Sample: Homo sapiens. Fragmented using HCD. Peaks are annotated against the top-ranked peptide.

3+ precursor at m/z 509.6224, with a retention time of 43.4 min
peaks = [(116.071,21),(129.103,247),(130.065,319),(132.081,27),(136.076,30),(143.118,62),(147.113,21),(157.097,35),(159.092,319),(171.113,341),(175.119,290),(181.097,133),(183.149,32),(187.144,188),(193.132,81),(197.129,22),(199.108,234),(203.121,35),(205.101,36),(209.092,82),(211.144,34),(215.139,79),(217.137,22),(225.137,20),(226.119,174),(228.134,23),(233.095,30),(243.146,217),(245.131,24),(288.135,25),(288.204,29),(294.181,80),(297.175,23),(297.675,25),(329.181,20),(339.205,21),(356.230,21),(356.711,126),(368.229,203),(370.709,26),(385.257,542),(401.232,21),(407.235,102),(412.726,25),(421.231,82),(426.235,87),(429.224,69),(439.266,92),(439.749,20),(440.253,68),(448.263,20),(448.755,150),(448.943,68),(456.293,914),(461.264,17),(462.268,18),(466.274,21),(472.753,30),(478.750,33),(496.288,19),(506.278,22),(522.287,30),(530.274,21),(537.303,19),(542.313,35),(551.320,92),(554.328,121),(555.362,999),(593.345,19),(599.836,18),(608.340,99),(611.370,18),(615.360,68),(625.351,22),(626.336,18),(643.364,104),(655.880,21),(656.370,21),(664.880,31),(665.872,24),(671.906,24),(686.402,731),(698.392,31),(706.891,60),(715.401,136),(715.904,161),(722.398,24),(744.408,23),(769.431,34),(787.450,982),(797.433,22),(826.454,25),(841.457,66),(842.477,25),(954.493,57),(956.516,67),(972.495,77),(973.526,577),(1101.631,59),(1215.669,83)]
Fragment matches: {"175.12": "y1", "288.20": "y2", "385.26": "y3", "193.13": "y3^2+", "456.29": "y4", "555.36": "y5", "686.40": "y6", "787.45": "y7", "973.53": "y8", "1101.63": "y9", "551.32": "y9^2+", "1215.67": "y10", "608.34": "y10^2+", "664.88": "y11^2+", "715.40": "y12^2+", "199.11": "b2", "426.24": "b4", "554.33": "b5", "370.71": "b6^2+", "841.46": "b7", "421.23": "b7^2+", "972.50": "b8", "368.23": "y3-NH3", "439.27": "y4-NH3", "769.43": "y7-H2O", "478.75": "y8-NH3^2+", "542.31": "y9-H2O^2+", "655.88": "y11-H2O^2+", "656.37": "y11-NH3^2+", "706.89": "y12-NH3^2+", "181.10": "b2-H2O", "294.18": "b3-H2O", "537.30": "b5-NH3", "722.40": "b6-H2O", "954.49": "b8-H2O", "171.11": "a2", "183.15": "int. PL-CO", "187.14": "int. TI-CO", "197.13": "int. TI-H2O", "205.10": "int. TM-CO", "211.14": "int. PL", "215.14": "int. TI", "228.13": "int. IN", "233.10": "int. TM", "243.15": "int. NK", "288.14": "int. WT", "329.18": "int. TIN", "356.23": "int. INK", "429.22": "int. NKW", "530.27": "int. NKWT", "159.09": "Imm-W", "715.90": "y12^2+ isotope"}
Putative IDs:
- PTINKWTMVAPLR - secure
Mods: none
Chemical formula: C70H115N19O17S
Calculated mass: 1525.8439 Da
Share of listed intensity explained: 78%
Backbone bonds with an ion: 12 of 12
From protein: Ectoderm-neural cortex protein 1 (ENC1, O14682)